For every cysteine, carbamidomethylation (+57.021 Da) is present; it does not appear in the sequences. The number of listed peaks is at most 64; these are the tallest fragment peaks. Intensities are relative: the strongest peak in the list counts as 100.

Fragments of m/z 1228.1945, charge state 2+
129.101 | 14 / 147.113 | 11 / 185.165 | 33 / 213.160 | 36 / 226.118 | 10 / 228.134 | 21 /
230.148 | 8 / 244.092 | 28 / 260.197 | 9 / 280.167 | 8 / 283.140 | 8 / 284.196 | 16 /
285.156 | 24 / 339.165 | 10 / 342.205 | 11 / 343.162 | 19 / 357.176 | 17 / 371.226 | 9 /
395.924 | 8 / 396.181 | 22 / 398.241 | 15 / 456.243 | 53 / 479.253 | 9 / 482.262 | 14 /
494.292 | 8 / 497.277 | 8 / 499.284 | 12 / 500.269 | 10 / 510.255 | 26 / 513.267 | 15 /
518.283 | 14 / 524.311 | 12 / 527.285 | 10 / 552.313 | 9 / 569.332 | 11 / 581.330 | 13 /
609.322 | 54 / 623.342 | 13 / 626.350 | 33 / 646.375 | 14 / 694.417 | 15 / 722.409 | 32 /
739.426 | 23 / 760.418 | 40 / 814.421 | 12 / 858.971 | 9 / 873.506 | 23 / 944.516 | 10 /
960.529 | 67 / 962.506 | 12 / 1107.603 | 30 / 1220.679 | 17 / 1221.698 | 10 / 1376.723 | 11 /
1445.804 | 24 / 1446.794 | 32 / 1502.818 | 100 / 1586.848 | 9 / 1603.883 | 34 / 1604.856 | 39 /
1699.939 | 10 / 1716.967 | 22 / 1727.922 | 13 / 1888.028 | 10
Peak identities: y1 +K at 147.113; y2 +L at 260.197; y4 +EE at 518.283; y5 +K at 646.375; y6 +N at 760.418; y7 +L at 873.506; y8 +S at 960.529; y9 +F at 1107.603; y10 +L at 1220.679; y12 +PQ at 1445.804; y13 +G at 1502.818; y14 +T at 1603.883; y15 +L at 1716.967; y15++ at 858.971; b2 +IV at 213.160; b3 +E at 342.205; b4 +N at 456.243; b5 +L at 569.332; b6 +G at 626.350; b7 +I at 739.426; y1-H2O at 129.101; y3-H2O at 371.226; y4-H2O at 500.269; y14-NH3 at 1586.848; y15-NH3 at 1699.939; b5-NH3 at 552.313; b6-NH3 at 609.322; b7-NH3 at 722.409; a2 at 185.165; int. PQ at 226.118; int. NL at 228.134; int. EN at 244.092; int. GPQ at 283.140; int. LGI at 284.196; int. NLG at 285.156; int. ENL-H2O at 339.165; int. VEN at 343.162; int. ENL at 357.176; int. NLGI at 398.241
Call: IVENLGILTGPQLFSLNKEELK (confidence 0.99)
Chemical formula: C112H187N27O34
Error: +0.4 ppm
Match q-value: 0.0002
Observed mass: 2454.374 Da
Order not shown by the fragments: I1-V2, P11-Q12

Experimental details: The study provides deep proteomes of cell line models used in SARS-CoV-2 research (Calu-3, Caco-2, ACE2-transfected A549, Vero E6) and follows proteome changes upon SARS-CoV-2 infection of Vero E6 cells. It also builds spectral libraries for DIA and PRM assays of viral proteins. Conditions of this sample: material: cells. The sample was digested using trypsin. For these measurements the instrument was Orbitrap Fusion Lumos.